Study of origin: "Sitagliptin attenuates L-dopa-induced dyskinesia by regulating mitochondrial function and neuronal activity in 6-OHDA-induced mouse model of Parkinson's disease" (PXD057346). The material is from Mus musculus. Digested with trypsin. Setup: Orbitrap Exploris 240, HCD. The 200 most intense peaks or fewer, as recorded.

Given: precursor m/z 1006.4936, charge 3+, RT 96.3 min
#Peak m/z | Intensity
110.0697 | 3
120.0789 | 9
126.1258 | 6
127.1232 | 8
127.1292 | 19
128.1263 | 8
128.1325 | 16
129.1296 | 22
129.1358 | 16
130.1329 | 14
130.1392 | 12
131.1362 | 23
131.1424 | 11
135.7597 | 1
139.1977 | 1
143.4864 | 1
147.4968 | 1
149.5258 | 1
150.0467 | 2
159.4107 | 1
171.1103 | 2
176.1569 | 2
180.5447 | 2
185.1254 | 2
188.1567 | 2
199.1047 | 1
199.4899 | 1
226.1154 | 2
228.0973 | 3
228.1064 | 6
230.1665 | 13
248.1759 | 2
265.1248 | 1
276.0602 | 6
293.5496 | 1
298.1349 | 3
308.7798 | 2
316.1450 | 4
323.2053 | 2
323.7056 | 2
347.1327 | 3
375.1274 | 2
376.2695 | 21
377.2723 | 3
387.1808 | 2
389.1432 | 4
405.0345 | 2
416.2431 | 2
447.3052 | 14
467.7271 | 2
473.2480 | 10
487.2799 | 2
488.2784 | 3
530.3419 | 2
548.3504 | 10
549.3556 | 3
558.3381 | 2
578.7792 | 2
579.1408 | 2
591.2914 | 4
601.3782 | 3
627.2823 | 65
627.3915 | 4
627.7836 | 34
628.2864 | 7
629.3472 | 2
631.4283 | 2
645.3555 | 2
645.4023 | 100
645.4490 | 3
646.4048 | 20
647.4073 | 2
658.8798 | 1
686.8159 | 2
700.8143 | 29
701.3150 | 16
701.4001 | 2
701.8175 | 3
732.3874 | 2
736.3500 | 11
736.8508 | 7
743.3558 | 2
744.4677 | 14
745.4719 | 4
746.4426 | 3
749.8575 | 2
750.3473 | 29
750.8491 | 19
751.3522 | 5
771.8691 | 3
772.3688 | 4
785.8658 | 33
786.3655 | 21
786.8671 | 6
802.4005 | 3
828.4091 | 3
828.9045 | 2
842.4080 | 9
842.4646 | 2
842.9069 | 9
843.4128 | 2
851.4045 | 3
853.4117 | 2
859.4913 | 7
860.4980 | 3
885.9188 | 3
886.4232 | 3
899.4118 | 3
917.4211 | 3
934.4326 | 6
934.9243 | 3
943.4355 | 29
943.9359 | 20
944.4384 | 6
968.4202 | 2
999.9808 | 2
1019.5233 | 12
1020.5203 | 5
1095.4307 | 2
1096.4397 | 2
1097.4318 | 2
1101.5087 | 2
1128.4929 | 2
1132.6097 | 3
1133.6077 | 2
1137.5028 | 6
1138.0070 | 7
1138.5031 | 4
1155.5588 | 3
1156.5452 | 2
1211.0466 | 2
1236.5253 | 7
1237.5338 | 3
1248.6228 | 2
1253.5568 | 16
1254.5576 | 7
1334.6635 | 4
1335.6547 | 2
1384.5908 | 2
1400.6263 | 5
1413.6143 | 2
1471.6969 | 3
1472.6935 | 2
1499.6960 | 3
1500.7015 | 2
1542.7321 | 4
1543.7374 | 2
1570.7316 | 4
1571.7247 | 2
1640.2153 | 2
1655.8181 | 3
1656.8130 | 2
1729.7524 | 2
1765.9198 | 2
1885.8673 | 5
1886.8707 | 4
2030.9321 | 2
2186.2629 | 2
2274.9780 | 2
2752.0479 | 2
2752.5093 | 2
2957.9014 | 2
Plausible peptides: {"[+229.1629]-GADRMSSFGDFVALSDIC[+57.0215]DVPTAK[+229.1629]": "99%"}
Modified residues: a TMT 6/10/11-plex tag on the N-terminus, carbamidomethylation on C18 and a TMT 6/10/11-plex tag on K24; Chemical formula: C125[13C]8H211N31[15N]2O42S2; Intensity explained: 85%; Backbone bonds with an ion: 17 of 23; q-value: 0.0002; From protein: Bifunctional purine biosynthesis protein ATIC (Atic, Q9CWJ9); Residues: 308-331; Species: Mus musculus; Order not shown by the fragments: G1-D3, M5-S7, F8-D10
Peak identities:
120.0789,imm. F
126.1258,reporter
127.1232,reporter
127.1292,reporter
128.1263,reporter
128.1325,reporter
129.1296,reporter
129.1358,reporter
130.1329,reporter
130.1392,reporter
131.1362,reporter
131.1424,reporter
171.1103,int. VA
185.1254,int. AL
199.1047,int. PT
230.1665,whole tag
276.0602,int. C[+57.0215]D
298.1349,int. LSD-H2O
316.1450,int. LSD
323.2053,y4 2+
375.1274,int. C[+57.0215]DV
376.2695,y1
377.2723,y1 isotope
387.1808,int. ALSD
389.1432,int. DIC[+57.0215]
447.3052,y2
467.7271,b7 2+
473.2480,b3
530.3419,y3-H2O
548.3504,y3
549.3556,y3 isotope
627.2823,b10 2+
627.3915,y4-H2O
627.7836,b10 2+ isotope
628.2864,b10 2+ 2nd isotope
629.3472,b4
645.4023,y4
646.4048,y4 isotope
647.4073,y4 2nd isotope
700.8143,b11 2+
701.3150,b11 2+ isotope
701.8175,b11 2+ 2nd isotope
743.3558,b5-NH3
744.4677,y5
745.4719,y5 isotope
750.3473,b12 2+
750.8491,b12 2+ isotope
751.3522,b12 2+ 2nd isotope
785.8658,b13 2+
786.3655,b13 2+ isotope
786.8671,b13 2+ 2nd isotope
842.4080,b14 2+
842.4646,y6-NH3
842.9069,b14 2+ isotope
843.4128,b14 2+ 2nd isotope
859.4913,y6
860.4980,y6 isotope
885.9188,b15 2+
886.4232,b15 2+ isotope
917.4211,b7-NH3
934.4326,b16-H2O 2+
943.4355,b16 2+
943.9359,b16 2+ isotope
944.4384,b16 2+ 2nd isotope
999.9808,b17 2+
1019.5233,y7
1020.5203,y7 isotope
1128.4929,b19-H2O 2+
1132.6097,y8
1133.6077,y8 isotope
1137.5028,b19 2+
1138.0070,b19 2+ isotope
1138.5031,b19 2+ 2nd isotope
1236.5253,b10-NH3
1237.5338,b10-NH3 isotope
1253.5568,b10
1254.5576,b10 isotope
1334.6635,y10
1400.6263,b11
1471.6969,a12
1472.6935,a12 isotope
1499.6960,b12
1500.7015,b12 isotope
1542.7321,a13
1543.7374,a13 isotope
1570.7316,b13
1571.7247,b13 isotope
1885.8673,b16
1886.8707,b16 isotope